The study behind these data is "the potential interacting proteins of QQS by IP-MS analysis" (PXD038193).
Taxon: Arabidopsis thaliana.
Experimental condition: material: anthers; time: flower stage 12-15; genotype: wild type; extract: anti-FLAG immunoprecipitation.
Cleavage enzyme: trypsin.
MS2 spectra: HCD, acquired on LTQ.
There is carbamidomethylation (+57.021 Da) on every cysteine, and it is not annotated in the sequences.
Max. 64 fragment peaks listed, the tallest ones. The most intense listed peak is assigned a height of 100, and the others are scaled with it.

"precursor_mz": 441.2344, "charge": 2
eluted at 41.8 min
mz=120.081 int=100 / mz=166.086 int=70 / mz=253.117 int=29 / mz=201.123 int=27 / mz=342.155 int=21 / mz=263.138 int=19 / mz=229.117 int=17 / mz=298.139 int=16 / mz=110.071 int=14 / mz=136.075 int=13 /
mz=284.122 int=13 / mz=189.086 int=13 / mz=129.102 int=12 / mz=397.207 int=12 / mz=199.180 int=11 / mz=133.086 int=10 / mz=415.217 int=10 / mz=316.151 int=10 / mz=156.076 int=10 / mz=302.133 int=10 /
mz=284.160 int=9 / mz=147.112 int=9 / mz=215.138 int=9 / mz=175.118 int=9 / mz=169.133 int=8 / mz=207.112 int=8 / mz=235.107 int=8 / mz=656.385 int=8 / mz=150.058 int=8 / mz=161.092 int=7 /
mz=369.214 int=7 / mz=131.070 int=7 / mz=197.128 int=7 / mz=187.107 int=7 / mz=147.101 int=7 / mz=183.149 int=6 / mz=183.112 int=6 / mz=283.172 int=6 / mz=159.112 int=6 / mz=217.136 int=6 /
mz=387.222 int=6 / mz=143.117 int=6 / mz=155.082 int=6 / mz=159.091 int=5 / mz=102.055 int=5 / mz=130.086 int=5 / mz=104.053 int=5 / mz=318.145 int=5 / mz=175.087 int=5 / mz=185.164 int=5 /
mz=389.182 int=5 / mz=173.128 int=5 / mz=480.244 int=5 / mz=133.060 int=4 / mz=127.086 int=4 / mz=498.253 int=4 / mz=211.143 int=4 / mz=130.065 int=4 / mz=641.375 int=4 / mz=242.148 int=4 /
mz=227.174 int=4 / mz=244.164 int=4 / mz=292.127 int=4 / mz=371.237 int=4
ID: IDSVITSF (good)
Calculated mass: 880.4542 Da
Mass error: +0.1 ppm
Bond coverage: 5 of 7
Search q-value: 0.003
Order not shown by the fragments: I1-D2, I5-T6
Peak labels:
mz=120.081 int=100 imm(F) / mz=166.086 int=70 y1 / mz=253.117 int=29 y2 / mz=201.123 int=27 a2 / mz=342.155 int=21 unassigned / mz=263.138 int=19 unassigned / mz=229.117 int=17 b2 / mz=298.139 int=16 b3-H2O / mz=110.071 int=14 unassigned / mz=136.075 int=13 unassigned /
mz=284.122 int=13 DSV-H2O internal / mz=189.086 int=13 TS internal / mz=129.102 int=12 unassigned / mz=397.207 int=12 b4-H2O / mz=199.180 int=11 unassigned / mz=133.086 int=10 unassigned / mz=415.217 int=10 b4 / mz=316.151 int=10 b3 / mz=156.076 int=10 unassigned / mz=302.133 int=10 DSV internal /
mz=284.160 int=9 unassigned / mz=147.112 int=9 unassigned / mz=215.138 int=9 IT internal / mz=175.118 int=9 unassigned / mz=169.133 int=8 unassigned / mz=207.112 int=8 unassigned / mz=235.107 int=8 y2-H2O / mz=656.385 int=8 unassigned / mz=150.058 int=8 unassigned / mz=161.092 int=7 TS-CO internal /
mz=369.214 int=7 unassigned / mz=131.070 int=7 unassigned / mz=197.128 int=7 IT-H2O internal / mz=187.107 int=7 SV internal / mz=147.101 int=7 unassigned / mz=183.149 int=6 unassigned / mz=183.112 int=6 unassigned / mz=283.172 int=6 unassigned / mz=159.112 int=6 SV-CO internal / mz=217.136 int=6 unassigned /
mz=387.222 int=6 a4 / mz=143.117 int=6 unassigned / mz=155.082 int=6 unassigned / mz=159.091 int=5 unassigned / mz=102.055 int=5 unassigned / mz=130.086 int=5 unassigned / mz=104.053 int=5 unassigned / mz=318.145 int=5 unassigned / mz=175.087 int=5 unassigned / mz=185.164 int=5 unassigned /
mz=389.182 int=5 unassigned / mz=173.128 int=5 unassigned / mz=480.244 int=5 unassigned / mz=133.060 int=4 unassigned / mz=127.086 int=4 unassigned / mz=498.253 int=4 unassigned / mz=211.143 int=4 unassigned / mz=130.065 int=4 unassigned / mz=641.375 int=4 unassigned / mz=242.148 int=4 unassigned /
mz=227.174 int=4 unassigned / mz=244.164 int=4 unassigned / mz=292.127 int=4 unassigned / mz=371.237 int=4 unassigned